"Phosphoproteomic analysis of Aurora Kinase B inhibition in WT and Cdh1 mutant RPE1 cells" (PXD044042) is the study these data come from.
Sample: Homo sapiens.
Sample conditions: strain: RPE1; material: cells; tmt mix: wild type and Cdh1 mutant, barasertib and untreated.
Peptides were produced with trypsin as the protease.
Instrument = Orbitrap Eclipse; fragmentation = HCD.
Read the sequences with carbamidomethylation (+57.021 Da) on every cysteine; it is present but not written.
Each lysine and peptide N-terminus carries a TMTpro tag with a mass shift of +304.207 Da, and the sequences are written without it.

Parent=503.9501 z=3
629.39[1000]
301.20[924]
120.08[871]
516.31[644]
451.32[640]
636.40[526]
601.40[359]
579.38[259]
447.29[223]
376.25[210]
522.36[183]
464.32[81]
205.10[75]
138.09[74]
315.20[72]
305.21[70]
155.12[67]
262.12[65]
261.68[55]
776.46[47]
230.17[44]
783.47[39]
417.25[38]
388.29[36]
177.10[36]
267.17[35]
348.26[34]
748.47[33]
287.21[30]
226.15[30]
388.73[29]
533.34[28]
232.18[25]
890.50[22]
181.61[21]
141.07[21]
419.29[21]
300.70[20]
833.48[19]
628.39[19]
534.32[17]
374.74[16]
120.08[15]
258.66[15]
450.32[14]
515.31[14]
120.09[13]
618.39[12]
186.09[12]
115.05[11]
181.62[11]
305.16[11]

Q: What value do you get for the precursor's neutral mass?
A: 1508.828 Da, found by subtracting 1.00728 from the m/z and multiplying the difference by 3.

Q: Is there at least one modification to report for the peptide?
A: Yes, the peptide has phosphorylation on S3.

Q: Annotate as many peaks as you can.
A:
ion	m/z
y(1)	451.32
y(2)	522.36
y(2) 2+	261.68
y(3)	579.38
y(4)	636.40
y(5)	783.47
b(1)	376.25
b(2)	447.29
y(4)-H2O	618.39
b(3)-H3PO4	516.31
b(4)-H3PO4	629.39
b(5)-H3PO4	776.46
b(6)-H3PO4	833.48
b(7)-H3PO4	890.50
a(1)	348.26
a(2)	419.29
int GG	115.05
int FG-CO	177.10
int GGA	186.09
int FG	205.10
int FGG	262.12
imm F	120.08
intact tag	305.21

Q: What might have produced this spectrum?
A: AAS[Phospho]IFGGAK
Match confidence: confident

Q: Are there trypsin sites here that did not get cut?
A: None were missed.

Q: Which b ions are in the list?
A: b1 and b2.

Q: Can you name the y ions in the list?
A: y1, y2, y3, y4 and y5.